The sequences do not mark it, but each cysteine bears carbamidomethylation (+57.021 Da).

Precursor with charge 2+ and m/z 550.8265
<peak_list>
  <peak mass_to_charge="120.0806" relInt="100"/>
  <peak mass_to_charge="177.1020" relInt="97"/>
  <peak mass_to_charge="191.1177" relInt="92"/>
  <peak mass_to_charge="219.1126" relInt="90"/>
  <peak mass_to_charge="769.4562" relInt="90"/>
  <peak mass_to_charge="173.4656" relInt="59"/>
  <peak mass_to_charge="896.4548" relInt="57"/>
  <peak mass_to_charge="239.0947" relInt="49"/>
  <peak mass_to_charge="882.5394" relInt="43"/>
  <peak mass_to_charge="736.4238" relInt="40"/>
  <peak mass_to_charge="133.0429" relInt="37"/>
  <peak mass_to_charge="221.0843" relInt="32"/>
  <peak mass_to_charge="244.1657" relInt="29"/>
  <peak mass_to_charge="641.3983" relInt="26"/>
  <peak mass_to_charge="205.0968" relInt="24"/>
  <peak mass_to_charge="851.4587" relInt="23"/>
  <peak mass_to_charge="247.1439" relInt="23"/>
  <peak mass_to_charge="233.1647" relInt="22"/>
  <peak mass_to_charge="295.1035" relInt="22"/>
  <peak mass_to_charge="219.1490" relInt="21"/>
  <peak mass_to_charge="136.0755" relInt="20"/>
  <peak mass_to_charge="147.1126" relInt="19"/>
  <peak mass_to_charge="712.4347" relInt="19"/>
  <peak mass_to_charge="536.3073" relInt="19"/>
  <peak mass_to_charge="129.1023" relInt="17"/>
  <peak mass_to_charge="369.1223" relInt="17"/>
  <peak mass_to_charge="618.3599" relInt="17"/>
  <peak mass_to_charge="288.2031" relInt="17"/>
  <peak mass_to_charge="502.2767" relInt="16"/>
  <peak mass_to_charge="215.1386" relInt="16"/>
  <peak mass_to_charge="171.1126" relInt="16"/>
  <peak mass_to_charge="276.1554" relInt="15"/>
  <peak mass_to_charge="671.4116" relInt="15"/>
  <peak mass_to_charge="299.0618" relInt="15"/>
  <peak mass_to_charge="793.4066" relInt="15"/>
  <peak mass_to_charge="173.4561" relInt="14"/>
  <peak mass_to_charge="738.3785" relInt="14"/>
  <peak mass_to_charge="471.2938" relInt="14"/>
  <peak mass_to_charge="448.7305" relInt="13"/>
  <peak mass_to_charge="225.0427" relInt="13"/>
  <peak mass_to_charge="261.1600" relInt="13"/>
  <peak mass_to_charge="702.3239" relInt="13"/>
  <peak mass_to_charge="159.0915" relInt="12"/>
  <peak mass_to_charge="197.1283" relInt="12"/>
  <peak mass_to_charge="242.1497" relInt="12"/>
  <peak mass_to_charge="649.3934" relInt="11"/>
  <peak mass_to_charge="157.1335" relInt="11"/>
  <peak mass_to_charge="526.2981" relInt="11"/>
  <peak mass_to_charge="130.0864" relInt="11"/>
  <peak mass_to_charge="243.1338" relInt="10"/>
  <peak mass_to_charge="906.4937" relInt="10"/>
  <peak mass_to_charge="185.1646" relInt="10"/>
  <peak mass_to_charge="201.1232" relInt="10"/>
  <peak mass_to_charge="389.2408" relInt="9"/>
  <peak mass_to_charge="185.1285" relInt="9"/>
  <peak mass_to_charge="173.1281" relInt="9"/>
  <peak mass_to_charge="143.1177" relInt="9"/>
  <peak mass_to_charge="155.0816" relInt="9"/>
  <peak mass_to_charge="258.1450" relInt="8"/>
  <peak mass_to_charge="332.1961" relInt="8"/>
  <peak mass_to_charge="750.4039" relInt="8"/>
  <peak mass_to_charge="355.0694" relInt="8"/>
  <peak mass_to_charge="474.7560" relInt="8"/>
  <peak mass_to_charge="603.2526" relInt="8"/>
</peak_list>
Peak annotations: 147.11 y1; 244.17 y2; 471.29 y4; 641.40 y6; 712.43 y7; 769.46 y8; 882.54 y9; 219.11 b2; 332.20 b3; 129.10 y1-18; 130.09 y1-17; 191.12 a2; 242.15 int LGA; 120.08 immonium F
Candidate: AFLGAGINLPK, 0.99
Modifications: none; Chemical formula: C52H85N13O13; Theoretical neutral mass: 1099.6390 Da; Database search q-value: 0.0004; Residues whose order the peaks leave open: A1-F2, G6-I7, N8-L9

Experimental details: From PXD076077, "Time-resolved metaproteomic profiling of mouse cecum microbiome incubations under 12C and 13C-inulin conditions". Digested with trypsin. For these measurements the instrument was Orbitrap Fusion and fragmentation was done by HCD.